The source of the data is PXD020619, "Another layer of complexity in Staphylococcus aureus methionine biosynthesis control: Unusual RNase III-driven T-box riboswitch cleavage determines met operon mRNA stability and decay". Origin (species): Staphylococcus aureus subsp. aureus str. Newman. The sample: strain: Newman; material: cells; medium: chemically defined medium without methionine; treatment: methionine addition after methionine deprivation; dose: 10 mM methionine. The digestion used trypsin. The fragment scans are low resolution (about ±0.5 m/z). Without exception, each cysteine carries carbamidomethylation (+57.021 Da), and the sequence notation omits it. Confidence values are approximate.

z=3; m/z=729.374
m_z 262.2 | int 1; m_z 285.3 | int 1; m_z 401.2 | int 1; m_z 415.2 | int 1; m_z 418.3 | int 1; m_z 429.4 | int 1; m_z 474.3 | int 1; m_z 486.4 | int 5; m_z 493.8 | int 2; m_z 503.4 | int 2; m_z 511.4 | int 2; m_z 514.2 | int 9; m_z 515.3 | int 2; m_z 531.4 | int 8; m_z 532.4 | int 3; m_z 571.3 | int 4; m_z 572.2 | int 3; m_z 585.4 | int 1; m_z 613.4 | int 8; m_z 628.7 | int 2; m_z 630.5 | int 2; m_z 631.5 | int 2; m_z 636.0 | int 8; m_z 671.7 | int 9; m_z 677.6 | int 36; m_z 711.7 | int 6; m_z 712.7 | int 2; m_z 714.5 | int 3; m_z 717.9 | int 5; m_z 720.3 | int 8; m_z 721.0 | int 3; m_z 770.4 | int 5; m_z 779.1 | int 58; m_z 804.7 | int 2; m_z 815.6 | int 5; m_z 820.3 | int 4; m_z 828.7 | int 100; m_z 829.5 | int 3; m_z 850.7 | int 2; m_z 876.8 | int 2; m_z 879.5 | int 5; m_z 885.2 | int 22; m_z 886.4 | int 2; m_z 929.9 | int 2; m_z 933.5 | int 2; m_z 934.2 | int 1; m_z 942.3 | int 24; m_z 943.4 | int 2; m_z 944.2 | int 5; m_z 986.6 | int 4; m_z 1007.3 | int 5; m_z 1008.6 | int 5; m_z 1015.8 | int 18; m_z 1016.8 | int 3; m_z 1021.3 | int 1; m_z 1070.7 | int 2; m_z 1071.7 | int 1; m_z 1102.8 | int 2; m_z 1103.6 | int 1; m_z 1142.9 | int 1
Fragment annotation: 815.6 -> y_7, 986.6 -> y_9 +GN, 636.0 -> y_13++, 779.1 -> y_16++ +NGD, 828.7 -> y_17++ +V, 885.2 -> y_18++ +L, 942.3 -> y_19++ +N, 1015.8 -> y_20++ +F, 531.4 -> b_5, 630.5 -> b_6 +V, 613.4 -> b_6-NH3, 671.7 -> y_20-H2O+++ or y_20-NH3+++, 677.6 -> y_20+++ or b_15-H2O++, 532.4 -> b_5 isotope
Peptide: GVFNLVNGDGAGVGNPLSEHPK[Label:13C(6)15N(2)] (very strong)
Chemical formula: C89[13C]6H148N26[15N]2O31
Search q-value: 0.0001
Taxon: Staphylococcus aureus